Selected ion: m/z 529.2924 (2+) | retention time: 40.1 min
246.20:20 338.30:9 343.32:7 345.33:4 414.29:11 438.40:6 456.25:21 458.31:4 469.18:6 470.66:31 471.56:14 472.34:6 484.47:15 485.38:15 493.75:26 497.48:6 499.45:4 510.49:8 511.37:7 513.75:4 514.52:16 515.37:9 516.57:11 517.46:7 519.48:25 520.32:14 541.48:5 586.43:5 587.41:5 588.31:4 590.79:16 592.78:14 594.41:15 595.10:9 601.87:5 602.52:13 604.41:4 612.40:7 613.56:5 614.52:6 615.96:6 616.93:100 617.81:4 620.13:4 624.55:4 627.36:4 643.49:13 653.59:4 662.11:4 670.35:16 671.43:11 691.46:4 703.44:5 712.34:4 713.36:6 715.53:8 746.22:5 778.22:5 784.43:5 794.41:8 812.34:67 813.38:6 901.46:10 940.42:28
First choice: GVDALADAVKV - 0.99
PTMs: none | Formula: C46H80N12O16 | Error: -10.7 ppm | Matched intensity: 29% | Source protein: Chaperonin GroEL (groEL, P28598) | Order taken from the database: G1-V2, D3-A4, A6-A8
Explained peaks: 812.34 (b9); 470.66 (b10++); 940.42 (b10); 456.25 (b5); 246.20 (y2); 901.46 (y9); 715.53 (y7); 794.41 (b9-H2O); 713.36 (b8); 813.38 (b9 isotope); 784.43 (a9); 345.33 (y3)

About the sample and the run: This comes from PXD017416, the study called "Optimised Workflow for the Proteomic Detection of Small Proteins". Sample source (organism): Bacillus subtilis subsp. subtilis str. 168. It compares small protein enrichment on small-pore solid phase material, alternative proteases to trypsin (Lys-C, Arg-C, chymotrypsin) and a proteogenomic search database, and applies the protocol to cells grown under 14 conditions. Conditions of this sample: strain: 168 trp+; material: cells (intracellular proteins); extract: Arg-C digest; method: LTQ Orbitrap Elite, CID. Enzyme used for proteolysis: trypsin. Fragmentation = CID. Fragment m/z values are accurate only to about 0.5.